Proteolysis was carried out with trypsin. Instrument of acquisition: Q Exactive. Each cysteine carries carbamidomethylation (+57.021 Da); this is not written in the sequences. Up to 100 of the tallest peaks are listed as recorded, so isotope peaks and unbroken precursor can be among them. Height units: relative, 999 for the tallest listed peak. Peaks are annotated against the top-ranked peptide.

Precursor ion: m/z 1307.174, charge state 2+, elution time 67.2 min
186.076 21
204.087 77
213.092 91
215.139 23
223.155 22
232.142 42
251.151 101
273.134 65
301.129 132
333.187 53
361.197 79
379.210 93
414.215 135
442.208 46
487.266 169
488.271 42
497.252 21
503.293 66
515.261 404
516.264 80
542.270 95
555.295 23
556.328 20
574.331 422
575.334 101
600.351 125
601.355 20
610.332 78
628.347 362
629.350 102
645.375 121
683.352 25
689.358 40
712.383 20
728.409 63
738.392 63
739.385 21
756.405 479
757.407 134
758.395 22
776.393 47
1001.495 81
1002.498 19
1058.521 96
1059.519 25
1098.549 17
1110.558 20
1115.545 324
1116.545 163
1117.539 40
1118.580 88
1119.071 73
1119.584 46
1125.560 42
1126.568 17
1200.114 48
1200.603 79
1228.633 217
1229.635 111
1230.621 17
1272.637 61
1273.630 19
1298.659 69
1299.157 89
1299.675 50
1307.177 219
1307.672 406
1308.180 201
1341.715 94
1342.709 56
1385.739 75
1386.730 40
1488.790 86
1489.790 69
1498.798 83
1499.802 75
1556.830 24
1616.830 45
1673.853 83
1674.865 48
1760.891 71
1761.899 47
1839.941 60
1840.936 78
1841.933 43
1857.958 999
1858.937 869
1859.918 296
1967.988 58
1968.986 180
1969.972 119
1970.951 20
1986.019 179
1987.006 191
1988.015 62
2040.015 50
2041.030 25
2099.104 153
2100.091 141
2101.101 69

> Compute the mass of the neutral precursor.
It comes to 2612.333 Da, via (m/z − 1.00728) × 2.

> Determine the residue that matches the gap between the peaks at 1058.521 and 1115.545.
That is a gap of 57.024, so it matches glycine (G) (residue mass 57.021).

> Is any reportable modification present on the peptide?
No modifications to list.

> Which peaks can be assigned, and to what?
y2 232.142; y3 333.187; y5 503.293; y6 574.331; y7 689.358; y8 776.393; y10 1001.495; y11 1058.521; y12 1115.545; y13 1228.633; y14 1341.715; y15 1488.790; y16 1616.830; y17 1673.853; y18 1760.891; y19 1857.958; y20 1986.019; y21 2099.104; y22^2 1118.580; y23^2 1200.114; b2 215.139; b4 515.261; b5 628.347; b6 756.405; b10 1125.560; b11 1272.637; b12 1385.739; b13 1498.798; b19 2040.015; y6-18 556.328; y19-18 1839.941; y19-17 1840.936; y20-18 1967.988; y20-17 1968.986; b4-18 497.252; b5-18 610.332; b6-18 738.392; b6-17 739.385; a4 487.266; a5 600.351; a6 728.409; precursor-17^2 1298.659; precursor^2 1307.177; internal HL-28 223.155; internal HL 251.151; internal YH-28 273.134; internal YH 301.129; internal HLQ 379.210; internal IYH 414.215; internal YHLQ 542.270; a4 iso1 488.271; b4 iso1 516.264; y6 iso1 575.334; a5 iso1 601.355; b5 iso1 629.350; b6 iso1 757.407; y10 iso1 1002.498; y11 iso1 1059.519; y12 iso1 1116.545; y12 iso2 1117.539; b10 iso1 1126.568; y13 iso1 1229.635; b11 iso1 1273.630; precursor-17^2 iso1 1299.157; precursor^2 iso1 1307.672; precursor^2 iso2 1308.180; y14 iso1 1342.709; y15 iso1 1489.790; b13 iso1 1499.802; y17 iso1 1674.865; y18 iso1 1761.899; y19-17 iso1 1841.933; y20 iso1 1987.006; y20 iso2 1988.015; b19 iso1 2041.030; y21 iso1 2100.091; y21 iso2 2101.101

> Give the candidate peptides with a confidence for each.
#1 TIYHLQPSGQFIIGGPQSDAGLTGR - 0.99

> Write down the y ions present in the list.
y2, y3, y5, y6, y7, y8, y10, y11, y12, y13, y14, y15, y16, y17, y18, y19, y20, y21, y22 and y23.